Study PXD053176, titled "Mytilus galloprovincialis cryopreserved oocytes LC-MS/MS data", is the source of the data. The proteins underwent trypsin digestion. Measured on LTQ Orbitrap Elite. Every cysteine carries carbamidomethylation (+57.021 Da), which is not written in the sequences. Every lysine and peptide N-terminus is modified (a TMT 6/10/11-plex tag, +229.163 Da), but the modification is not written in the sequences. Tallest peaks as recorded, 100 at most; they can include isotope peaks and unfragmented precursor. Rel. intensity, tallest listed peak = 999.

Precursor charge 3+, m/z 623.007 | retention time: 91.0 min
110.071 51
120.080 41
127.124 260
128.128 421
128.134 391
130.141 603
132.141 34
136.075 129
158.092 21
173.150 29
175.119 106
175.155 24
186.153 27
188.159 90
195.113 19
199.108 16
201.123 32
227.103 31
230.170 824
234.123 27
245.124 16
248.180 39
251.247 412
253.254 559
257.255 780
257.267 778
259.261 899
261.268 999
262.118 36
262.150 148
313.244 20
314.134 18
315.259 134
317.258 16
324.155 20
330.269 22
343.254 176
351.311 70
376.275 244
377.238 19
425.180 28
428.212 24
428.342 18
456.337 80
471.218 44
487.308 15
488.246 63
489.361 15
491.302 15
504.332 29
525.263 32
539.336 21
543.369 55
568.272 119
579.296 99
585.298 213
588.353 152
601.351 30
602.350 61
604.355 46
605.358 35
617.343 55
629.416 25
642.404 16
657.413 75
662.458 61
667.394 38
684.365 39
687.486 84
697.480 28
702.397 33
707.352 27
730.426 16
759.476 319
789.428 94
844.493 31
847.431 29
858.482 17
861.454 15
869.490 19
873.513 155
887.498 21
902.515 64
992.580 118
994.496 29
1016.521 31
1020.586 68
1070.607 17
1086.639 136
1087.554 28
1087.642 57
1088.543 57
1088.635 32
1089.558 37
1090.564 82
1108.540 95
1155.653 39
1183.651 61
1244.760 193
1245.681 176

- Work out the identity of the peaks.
  120.080: F immonium | 127.124: reporter ion | 128.128: reporter ion | 128.134: reporter ion | 130.141: reporter ion | 136.075: Y immonium | 158.092: y1-NH3+ | 175.119: y1+ | 230.170: tag ion | 245.124: y2-NH3+ | 262.150: y2+ | 471.218: y4-NH3+ | 488.246: y4+ | 568.272: y5-NH3+ | 585.298: y5+ | 684.365: y6+ | 759.476: b3+ | 847.431: y7+ | 873.513: b4+ | 994.496: y8+ | 1020.586: b5+ | 1108.540: y9+ | 1155.653: a6+ | 1183.651: b6+

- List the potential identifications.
  1. KGN[Deamidated]NFYVPPESR	0.98

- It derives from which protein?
  Large ribosomal subunit protein uL30 (MGAL_10B033177, A0A8B6E6I0), residues 85 to 96.

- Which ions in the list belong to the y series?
  y1, y2, y4, y5, y6, y7, y8 and y9.